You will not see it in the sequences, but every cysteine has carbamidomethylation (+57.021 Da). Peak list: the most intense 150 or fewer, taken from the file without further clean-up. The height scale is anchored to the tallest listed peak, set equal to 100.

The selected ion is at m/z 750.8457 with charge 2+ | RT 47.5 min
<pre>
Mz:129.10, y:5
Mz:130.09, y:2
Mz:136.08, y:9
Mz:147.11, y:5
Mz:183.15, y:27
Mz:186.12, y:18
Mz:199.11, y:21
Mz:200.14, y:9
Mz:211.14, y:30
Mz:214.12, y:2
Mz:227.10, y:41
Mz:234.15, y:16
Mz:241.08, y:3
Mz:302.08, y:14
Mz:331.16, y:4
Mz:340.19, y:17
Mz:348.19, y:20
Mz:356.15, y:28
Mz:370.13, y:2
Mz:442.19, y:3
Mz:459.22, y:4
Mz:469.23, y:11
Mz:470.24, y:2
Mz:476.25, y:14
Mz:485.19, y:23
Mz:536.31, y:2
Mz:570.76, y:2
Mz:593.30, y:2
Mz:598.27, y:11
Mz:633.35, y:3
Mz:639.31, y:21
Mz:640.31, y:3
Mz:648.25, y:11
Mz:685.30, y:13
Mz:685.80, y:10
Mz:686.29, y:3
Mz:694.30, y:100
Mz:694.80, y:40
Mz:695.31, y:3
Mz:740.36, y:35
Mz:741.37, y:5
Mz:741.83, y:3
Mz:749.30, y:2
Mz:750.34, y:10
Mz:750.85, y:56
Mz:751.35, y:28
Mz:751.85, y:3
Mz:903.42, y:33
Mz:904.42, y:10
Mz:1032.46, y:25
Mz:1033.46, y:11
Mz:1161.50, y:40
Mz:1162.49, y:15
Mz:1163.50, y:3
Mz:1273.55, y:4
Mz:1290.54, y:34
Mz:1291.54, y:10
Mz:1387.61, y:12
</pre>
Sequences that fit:
1) LPEEEYTYQNSK - 0.99
Elemental formula: C66H97N15O25; Monoisotopic mass: 1499.6780 Da; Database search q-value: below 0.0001; Species: Liquorilactobacillus hordei; Measured neutral mass: 1499.677 Da; Order not fixed by the main ion series: none
Peak labels: 147.11: y1, 234.15: y2, 348.19: y3, 476.25: y4, 639.31: y5, 740.36: y6, 903.42: y7, 1032.46: y8, 1161.50: y9, 1290.54: y10, 1387.61: y11, 694.30: y11(2+), 211.14: b2, 340.19: b3, 469.23: b4, 598.27: b5, 129.10: y1-H2O, 130.09: y1-NH3, 331.16: y3-NH3, 459.22: y4-NH3, 685.30: y11-H2O(2+), 183.15: a2, 741.83: prec-H2O(2+), 750.85: prec(2+), 199.11: internal-PE-CO, 227.10: internal-PE, 356.15: internal-PEE, 485.19: internal-PEEE, 648.25: internal-PEEEY, 749.30: internal-PEEEYT, 136.08: imm(Y), 470.24: b4 13C, 640.31: y5 13C, 685.80: y11-H2O(2+) 13C, 694.80: y11(2+) 13C, 695.31: y11(2+) 13C2, 741.37: y6 13C, 751.35: prec(2+) 13C, 751.85: prec(2+) 13C2, 904.42: y7 13C, 1033.46: y8 13C, 1291.54: y10 13C

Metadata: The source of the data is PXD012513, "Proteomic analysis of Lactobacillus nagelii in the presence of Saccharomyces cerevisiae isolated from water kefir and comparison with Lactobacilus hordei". Conditions of this sample: organism: Liquorilactobacillus hordei; strain: TMW 1.1822; material: whole culture cells; treatment: none (single culture); time: 10 hour; medium: water kefir medium. Proteolysis: trypsin. Spectra from Q Exactive HF, fragmentation method HCD.